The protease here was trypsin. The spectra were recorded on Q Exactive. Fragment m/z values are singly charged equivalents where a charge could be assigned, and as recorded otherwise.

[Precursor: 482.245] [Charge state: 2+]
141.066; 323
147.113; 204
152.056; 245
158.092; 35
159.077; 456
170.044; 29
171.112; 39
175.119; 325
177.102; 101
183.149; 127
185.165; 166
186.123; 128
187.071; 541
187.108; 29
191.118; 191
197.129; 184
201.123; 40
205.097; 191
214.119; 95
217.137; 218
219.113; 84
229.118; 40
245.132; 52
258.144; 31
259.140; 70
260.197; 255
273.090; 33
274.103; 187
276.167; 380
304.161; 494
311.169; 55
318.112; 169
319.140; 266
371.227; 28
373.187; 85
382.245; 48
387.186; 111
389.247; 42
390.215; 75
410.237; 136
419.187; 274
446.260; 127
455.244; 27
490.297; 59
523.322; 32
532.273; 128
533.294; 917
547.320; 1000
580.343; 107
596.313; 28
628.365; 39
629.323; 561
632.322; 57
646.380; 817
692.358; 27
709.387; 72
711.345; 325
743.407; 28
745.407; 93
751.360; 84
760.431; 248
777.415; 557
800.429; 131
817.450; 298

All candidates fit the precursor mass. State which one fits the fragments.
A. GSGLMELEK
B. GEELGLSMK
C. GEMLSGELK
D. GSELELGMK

C fits best.

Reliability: 99%
Peak identities: 147.113 (y1), 159.077 (a2), 187.071 (b2), 258.144 (y5-H2O^2+), 260.197 (y2), 274.103 (internal SGE), 318.112 (b3), 371.227 (y3-H2O), 387.186 (internal LSGE), 446.260 (y4), 533.294 (y5), 628.365 (y6-H2O), 646.380 (y6), 777.415 (y7)